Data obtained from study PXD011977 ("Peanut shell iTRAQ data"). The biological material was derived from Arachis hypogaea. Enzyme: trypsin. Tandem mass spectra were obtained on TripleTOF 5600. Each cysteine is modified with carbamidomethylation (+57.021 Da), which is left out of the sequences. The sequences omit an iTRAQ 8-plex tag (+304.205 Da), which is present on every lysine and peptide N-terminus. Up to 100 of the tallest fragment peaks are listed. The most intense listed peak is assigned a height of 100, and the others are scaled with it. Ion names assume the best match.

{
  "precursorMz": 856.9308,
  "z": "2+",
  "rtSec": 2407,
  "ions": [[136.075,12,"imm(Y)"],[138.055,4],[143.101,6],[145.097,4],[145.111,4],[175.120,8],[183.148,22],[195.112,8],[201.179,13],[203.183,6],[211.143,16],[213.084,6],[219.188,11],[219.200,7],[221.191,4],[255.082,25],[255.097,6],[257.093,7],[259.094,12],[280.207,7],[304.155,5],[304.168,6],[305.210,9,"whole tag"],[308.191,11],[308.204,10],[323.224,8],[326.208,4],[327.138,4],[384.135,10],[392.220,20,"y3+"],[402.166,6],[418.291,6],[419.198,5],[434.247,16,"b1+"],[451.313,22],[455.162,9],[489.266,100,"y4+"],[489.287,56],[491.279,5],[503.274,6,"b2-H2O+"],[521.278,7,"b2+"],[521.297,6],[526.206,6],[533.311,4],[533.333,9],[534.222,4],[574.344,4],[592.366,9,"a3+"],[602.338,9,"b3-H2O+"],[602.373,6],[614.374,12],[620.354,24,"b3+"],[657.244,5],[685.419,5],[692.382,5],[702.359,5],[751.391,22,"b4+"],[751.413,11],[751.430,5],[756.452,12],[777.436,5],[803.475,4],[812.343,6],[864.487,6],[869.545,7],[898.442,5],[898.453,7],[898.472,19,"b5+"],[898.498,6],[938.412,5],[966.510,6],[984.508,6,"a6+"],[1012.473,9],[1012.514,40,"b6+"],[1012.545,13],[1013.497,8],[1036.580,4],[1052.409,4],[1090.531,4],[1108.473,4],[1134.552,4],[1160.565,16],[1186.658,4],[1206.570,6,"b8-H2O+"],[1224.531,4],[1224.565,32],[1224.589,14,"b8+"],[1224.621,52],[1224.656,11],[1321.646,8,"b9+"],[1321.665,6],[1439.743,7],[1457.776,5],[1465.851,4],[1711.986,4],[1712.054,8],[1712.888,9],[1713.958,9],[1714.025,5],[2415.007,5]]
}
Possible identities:
#1 ESVMFNPDPPIY	99%
Mods: only the fixed ones
Calculated mass: 1711.8434 Da
Precursor error: +2.1 ppm
Backbone bonds with an ion: 8 of 11
From protein: Mitogen-activated protein kinase (Ahy_A04g018111, A0A444ZMP3)
Protein positions: 365-376
Species: Arachis hypogaea
Order taken from the database: P7-D8, P10-Y12